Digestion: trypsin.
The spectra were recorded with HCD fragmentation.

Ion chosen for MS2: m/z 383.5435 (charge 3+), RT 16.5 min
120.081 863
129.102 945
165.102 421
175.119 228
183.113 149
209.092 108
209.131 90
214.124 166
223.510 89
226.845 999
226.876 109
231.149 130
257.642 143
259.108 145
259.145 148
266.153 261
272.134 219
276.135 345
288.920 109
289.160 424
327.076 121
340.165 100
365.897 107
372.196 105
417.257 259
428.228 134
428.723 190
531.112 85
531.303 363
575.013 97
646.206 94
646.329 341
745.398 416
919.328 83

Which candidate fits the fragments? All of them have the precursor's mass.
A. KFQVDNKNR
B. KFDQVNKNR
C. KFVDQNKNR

Candidate A.

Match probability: 99%
Assignments:
m/z 120.081: imm F
m/z 175.119: y(1)
m/z 209.131: y(3)^2+
m/z 257.642: y(4)-NH3^2+
m/z 259.145: b(2)-NH3
m/z 266.153: y(4)^2+
m/z 272.134: y(2)-NH3
m/z 276.135: internal FQ
m/z 289.160: y(2)
m/z 417.257: y(3)
m/z 428.228: y(7)-H2O^2+
m/z 428.723: y(7)-NH3^2+
m/z 531.303: y(4)
m/z 646.329: y(5)
m/z 745.398: y(6)